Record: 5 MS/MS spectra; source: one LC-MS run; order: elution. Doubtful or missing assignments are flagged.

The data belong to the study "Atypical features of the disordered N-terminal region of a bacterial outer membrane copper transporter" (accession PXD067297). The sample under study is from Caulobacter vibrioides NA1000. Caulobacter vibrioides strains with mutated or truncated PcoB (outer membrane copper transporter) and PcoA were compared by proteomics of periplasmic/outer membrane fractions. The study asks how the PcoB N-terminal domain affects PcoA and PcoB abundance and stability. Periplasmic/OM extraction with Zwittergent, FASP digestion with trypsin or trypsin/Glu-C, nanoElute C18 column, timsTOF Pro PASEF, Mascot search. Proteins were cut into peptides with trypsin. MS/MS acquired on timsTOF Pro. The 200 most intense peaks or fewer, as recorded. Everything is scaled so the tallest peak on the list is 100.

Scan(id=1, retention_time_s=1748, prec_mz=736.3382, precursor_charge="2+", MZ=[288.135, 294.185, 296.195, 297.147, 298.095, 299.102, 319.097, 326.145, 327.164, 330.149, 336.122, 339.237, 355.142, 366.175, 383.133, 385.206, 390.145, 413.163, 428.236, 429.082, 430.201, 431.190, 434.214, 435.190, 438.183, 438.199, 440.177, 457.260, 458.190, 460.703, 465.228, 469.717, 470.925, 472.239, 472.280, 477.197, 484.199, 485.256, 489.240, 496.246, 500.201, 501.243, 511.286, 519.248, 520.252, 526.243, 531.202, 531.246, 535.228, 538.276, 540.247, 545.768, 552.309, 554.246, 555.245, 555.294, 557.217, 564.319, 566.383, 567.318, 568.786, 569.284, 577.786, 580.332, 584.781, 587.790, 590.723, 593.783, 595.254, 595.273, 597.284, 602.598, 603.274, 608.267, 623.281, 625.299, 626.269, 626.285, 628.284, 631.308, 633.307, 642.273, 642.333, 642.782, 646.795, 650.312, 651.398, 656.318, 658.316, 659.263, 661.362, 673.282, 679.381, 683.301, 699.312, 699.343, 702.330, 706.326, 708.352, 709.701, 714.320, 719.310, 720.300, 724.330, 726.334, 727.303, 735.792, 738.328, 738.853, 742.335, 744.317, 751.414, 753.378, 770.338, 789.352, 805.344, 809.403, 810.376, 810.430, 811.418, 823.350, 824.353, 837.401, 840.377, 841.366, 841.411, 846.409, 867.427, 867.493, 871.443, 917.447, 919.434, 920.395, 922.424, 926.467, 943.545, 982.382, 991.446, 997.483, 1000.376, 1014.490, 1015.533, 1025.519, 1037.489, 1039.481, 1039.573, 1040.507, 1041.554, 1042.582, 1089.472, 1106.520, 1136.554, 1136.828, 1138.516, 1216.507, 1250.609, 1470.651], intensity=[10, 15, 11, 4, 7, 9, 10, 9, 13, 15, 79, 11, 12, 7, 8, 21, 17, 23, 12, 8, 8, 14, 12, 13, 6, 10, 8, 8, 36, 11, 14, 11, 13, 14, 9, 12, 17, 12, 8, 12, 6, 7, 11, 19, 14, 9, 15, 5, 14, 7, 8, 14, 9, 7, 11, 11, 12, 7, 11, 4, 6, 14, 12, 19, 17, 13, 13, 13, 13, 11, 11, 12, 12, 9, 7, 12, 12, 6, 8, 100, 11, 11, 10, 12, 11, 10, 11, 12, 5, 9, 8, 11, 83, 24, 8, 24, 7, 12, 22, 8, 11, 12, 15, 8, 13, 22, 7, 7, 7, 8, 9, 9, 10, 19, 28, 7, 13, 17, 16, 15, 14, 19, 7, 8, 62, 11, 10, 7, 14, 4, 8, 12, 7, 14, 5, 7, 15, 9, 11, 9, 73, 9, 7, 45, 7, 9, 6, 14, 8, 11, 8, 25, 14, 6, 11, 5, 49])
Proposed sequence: EADAAPAGSAPVVMGE
Reliability: 0.98
Elemental formula: C61H98N16O24S
Calculated mass: 1470.6661 Da
Order taken from the database: E1-A5, P11-V12, M14-E16
Peaks accounted for: 288.135 internal VMG; 296.195 internal PVV; 336.122 y3; 435.190 y4; 440.177 b5-H2O; 458.190 b5; 555.245 b6; 608.267 b7-H2O; 626.269 b7; 631.308 y6; 683.301 b8; 742.335 a9; 770.338 b9; 823.350 b10-H2O; 841.366 b10; 846.409 y9; 917.447 y10; 920.395 b11-H2O; 1014.490 y11; 1037.489 b12; 1136.554 b13

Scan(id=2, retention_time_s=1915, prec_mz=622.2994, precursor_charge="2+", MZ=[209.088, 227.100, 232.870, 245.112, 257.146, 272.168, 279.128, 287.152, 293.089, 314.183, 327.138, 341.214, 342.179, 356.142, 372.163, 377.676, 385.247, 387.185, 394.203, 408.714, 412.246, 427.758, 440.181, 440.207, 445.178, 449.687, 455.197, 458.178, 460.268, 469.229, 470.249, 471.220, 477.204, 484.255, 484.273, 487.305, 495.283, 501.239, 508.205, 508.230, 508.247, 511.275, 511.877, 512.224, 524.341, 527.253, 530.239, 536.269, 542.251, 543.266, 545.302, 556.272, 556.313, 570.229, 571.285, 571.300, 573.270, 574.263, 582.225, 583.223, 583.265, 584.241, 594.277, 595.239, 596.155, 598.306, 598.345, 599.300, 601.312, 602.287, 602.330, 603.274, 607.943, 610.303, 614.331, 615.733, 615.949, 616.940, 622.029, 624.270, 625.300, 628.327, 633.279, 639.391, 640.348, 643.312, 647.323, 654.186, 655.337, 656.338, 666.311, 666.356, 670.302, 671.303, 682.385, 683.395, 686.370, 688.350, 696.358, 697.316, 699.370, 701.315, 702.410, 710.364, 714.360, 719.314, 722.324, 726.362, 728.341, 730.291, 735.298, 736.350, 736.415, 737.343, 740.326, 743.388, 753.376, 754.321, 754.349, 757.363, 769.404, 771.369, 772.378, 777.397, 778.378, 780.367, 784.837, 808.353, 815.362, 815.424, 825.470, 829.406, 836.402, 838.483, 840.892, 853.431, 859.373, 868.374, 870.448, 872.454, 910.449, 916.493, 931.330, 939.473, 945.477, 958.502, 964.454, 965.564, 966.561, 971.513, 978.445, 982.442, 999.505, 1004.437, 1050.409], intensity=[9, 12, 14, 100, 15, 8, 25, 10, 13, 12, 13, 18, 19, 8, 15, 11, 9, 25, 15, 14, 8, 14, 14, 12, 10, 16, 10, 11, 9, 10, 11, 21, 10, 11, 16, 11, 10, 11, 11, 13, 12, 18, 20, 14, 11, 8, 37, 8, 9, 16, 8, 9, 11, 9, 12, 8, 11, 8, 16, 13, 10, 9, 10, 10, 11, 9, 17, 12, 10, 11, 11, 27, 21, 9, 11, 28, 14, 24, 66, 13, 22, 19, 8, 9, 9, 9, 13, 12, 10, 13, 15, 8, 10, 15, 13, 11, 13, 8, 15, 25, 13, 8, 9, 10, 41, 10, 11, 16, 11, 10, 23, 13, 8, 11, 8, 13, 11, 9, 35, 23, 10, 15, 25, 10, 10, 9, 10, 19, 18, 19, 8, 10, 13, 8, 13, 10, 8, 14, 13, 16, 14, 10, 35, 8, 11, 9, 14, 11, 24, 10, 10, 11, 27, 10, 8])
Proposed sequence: IASWANAGVEPE
Reliability: 0.35
Peaks accounted for: 227.100 y2-H2O; 245.112 y2; 342.179 internal NAGV; 356.142 y3-H2O; 372.163 internal WAN; 511.275 b5-H2O; 512.224 y5-H2O; 530.239 y5; 583.265 y6-H2O; 625.300 b6-H2O; 643.312 b6; 696.358 b7-H2O; 697.316 y7-H2O; 714.360 b7; 753.376 b8-H2O; 754.349 b8-NH3; 771.369 b8; 853.431 b9-NH3; 870.448 b9; 982.442 b10-NH3; 999.505 b10

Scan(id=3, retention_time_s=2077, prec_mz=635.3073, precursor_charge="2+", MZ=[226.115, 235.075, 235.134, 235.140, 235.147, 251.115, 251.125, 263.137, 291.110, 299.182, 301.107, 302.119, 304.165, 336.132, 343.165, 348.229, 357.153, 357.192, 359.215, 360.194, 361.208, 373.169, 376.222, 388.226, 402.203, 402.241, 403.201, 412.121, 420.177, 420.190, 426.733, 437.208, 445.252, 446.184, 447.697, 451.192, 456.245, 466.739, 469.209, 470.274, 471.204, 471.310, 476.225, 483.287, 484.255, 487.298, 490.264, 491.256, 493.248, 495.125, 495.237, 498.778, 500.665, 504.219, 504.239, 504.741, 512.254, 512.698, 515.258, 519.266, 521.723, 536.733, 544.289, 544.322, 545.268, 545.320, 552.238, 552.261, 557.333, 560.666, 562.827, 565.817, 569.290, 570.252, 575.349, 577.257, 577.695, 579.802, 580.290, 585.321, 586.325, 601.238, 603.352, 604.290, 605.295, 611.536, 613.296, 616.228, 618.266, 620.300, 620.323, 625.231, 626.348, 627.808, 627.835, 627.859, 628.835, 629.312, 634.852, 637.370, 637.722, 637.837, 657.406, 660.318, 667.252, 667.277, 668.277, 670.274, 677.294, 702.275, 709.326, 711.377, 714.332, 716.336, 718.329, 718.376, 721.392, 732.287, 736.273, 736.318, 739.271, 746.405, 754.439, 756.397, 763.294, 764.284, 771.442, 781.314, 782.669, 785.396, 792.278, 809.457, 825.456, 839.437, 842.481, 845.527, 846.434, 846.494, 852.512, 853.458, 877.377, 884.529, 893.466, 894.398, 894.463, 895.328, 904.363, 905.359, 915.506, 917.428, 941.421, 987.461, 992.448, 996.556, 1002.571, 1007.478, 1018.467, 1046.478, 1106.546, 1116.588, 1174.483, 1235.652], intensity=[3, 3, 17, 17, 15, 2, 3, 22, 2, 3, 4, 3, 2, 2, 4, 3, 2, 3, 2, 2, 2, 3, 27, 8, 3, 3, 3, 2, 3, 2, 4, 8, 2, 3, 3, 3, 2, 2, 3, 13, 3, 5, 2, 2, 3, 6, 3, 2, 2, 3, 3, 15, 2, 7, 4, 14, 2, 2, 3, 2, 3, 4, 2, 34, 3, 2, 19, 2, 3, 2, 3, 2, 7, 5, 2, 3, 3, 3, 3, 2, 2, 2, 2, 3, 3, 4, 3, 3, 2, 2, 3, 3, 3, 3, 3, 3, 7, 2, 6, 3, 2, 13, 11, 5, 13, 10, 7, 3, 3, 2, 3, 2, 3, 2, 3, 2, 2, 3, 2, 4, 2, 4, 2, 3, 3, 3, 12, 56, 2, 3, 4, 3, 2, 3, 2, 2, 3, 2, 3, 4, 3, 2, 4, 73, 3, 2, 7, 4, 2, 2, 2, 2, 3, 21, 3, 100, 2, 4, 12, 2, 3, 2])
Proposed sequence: YVILNDDFDR
Reliability: 0.99
Elemental formula: C57H84N14O19
Calculated mass: 1268.6037 Da
Order taken from the database: F8-R10
Peaks accounted for: 235.147 a2; 263.137 b2; 348.229 a3; 376.222 b3; 420.190 y3-NH3; 437.208 y3; 447.697 y7++; 456.245 internal ILND; 495.237 y8-H2O++; 504.239 y8++; 545.268 y9-NH3++; 552.238 y4; 575.349 a5; 603.352 b5; 667.277 y5; 668.277 y5 M+1; 718.376 b6; 763.294 y6-H2O; 764.284 y6-NH3; 781.314 y6; 877.377 y7-NH3; 894.398 y7; 1007.478 y8; 1106.546 y9

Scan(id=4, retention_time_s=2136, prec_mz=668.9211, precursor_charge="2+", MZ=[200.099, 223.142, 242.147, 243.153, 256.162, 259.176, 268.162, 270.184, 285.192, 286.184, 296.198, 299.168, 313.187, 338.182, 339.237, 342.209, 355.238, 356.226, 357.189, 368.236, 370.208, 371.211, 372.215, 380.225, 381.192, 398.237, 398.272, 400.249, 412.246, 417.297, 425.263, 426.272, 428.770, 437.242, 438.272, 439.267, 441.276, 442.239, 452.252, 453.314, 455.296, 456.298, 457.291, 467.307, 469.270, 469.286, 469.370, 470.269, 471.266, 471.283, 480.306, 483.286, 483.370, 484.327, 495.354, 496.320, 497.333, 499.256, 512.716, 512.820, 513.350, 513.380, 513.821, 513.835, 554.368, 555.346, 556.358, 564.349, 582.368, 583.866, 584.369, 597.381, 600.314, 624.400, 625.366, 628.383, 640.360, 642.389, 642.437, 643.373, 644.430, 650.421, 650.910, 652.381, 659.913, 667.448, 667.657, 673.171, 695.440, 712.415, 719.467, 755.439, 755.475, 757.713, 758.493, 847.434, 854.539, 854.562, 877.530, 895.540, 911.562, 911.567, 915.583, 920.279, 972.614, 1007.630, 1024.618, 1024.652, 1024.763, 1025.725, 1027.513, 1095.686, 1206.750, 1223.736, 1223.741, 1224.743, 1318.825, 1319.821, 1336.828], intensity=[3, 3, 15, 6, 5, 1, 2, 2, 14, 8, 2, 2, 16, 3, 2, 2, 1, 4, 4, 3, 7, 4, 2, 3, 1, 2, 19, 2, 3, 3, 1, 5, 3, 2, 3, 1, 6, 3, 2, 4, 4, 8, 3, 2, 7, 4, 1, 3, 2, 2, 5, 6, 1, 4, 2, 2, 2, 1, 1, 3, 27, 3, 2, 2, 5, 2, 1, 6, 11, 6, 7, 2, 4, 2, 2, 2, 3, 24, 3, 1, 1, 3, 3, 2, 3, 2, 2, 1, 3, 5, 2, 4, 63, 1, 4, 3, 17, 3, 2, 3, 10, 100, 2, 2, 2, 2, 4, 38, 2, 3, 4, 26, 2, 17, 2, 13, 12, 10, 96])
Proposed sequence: IGAALGVIEPLKR
Reliability: 0.99
Elemental formula: C61H109N17O16
Calculated mass: 1335.8238 Da
Order taken from the database: P10-R13
Peaks accounted for: 242.147 b3; 285.192 a4; 286.184 y2-NH3; 313.187 b4; 339.237 internal PLK; 398.272 a5; 426.272 b5; 455.296 a6; 483.286 b6; 496.320 y4-NH3; 512.820 y9++; 513.350 y4; 554.368 a7; 564.349 b7-H2O; 582.368 b7; 583.866 y11++; 584.369 y11++ M+1; 625.366 y5-NH3; 642.389 y5; 659.913 prec-H2O++; 667.448 a8; 695.440 b8; 755.475 y6; 854.539 y7; 911.567 y8; 1007.630 y9-NH3; 1024.652 y9; 1095.686 y10; 1223.741 y12; 1336.828 prec

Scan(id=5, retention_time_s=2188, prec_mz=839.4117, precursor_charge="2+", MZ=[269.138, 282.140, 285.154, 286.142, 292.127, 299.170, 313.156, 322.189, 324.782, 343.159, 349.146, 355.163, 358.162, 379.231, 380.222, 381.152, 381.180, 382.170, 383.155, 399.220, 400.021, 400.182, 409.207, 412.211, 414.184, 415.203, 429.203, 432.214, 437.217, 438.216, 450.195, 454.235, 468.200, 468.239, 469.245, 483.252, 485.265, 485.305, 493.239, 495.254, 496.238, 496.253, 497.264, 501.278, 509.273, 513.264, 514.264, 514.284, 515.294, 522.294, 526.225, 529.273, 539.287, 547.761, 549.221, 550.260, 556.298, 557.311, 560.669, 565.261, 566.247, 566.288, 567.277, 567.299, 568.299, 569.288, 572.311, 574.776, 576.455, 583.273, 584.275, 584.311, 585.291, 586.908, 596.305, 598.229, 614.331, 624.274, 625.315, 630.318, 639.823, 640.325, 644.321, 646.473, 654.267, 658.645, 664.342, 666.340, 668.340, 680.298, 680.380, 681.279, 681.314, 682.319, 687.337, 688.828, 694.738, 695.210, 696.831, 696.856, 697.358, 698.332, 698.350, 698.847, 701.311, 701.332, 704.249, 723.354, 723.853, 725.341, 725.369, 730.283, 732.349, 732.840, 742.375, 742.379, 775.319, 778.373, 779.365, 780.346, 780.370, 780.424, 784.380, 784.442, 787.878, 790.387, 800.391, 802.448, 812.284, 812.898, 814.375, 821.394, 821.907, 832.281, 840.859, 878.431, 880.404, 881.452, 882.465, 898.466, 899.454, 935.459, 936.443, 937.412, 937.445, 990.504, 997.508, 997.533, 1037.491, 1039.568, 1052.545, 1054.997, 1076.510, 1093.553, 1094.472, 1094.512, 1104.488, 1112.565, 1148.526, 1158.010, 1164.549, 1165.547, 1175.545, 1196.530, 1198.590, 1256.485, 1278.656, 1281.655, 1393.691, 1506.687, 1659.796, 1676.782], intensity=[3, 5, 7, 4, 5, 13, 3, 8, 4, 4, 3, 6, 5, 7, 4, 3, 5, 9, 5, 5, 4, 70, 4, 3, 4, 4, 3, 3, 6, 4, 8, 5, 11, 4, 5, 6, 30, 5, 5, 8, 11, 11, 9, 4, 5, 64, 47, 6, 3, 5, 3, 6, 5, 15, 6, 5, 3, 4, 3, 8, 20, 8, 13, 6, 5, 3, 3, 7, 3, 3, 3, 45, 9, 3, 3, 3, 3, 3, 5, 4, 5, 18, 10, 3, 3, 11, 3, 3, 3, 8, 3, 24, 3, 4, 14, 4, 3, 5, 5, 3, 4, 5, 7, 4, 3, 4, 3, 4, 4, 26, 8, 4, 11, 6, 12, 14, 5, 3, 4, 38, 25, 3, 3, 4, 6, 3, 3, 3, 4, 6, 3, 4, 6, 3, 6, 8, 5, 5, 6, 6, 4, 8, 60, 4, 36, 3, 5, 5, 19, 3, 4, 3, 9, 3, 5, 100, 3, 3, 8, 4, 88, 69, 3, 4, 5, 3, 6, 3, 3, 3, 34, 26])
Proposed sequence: DVANIAGTGVVDQ[Deamidated]DFR
Reliability: 0.95
Elemental formula: C71H112N20O27
Calculated mass: 1676.8006 Da
Order taken from the database: D1-V2, G9-V10, F15-R16
Peaks accounted for: 285.154 internal VAN; 286.142 b3; 299.170 internal ANI; 322.189 y2; 382.170 b4-H2O; 383.155 b4-NH3; 400.182 b4; 437.217 y3; 495.254 b5-H2O; 496.238 b5-NH3; 513.264 b5; 547.761 y10++; 549.221 y4-NH3; 566.247 y4; 566.288 b6-H2O; 567.277 b6-NH3; 574.776 y11-NH3++; 583.273 y11++; 584.311 b6; 639.823 y12++; 681.279 y5; 696.831 y13++; 723.354 y14-H2O++; 723.853 y14-NH3++; 725.341 b8-NH3; 732.349 y14++; 742.375 b8; 780.346 y6; 881.452 b10-NH3; 898.466 b10; 936.443 y8; 937.445 y8 M+1; 997.533 b11; 1037.491 y9; 1076.510 y10-H2O; 1094.512 y10; 1112.565 b12; 1148.526 y11-NH3; 1278.656 y12